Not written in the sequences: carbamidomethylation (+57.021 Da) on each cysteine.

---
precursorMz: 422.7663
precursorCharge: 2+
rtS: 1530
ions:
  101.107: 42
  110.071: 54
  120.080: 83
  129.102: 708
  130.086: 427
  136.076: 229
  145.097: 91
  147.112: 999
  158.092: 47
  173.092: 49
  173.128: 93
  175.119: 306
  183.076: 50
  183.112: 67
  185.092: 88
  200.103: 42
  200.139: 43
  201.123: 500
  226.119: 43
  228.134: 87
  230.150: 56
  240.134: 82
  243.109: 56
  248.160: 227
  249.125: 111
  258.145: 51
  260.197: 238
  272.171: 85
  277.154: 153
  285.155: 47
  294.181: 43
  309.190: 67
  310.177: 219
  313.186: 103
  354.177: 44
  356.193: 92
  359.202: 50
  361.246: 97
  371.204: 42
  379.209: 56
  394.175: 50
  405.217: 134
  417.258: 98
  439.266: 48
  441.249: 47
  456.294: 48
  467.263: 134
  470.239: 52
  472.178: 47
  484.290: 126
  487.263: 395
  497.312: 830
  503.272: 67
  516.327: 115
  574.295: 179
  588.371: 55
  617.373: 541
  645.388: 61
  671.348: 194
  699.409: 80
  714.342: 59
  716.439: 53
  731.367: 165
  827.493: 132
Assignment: KQNIITK
How sure: almost certain
Chemical formula: C37H69N11O11
Calculated monoisotopic mass: 843.5178 Da
Mass error: +0.3 ppm
Peaks accounted for:
147.112 y1
129.102 y1-H2O
130.086 y1-NH3
248.160 y2
467.263 b4-NH3
484.290 b4
361.246 y3
356.193 QNI internal
240.134 b2-NH3
699.409 y6-NH3
230.150 y2-H2O
588.371 y5
716.439 y6
456.294 a4
354.177 b3-NH3
101.107 a1
371.204 b3

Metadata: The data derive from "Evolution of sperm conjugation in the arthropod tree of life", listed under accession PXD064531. Experimental condition: organism: Cuerna striata; material: spermatostyles (pooled from several males); extract: SDS-PAGE gel slice, in-gel tryptic digest; fraction: gel slice 2. Peptides were generated by digestion with trypsin. Instrument for these spectra: Orbitrap Fusion Lumos.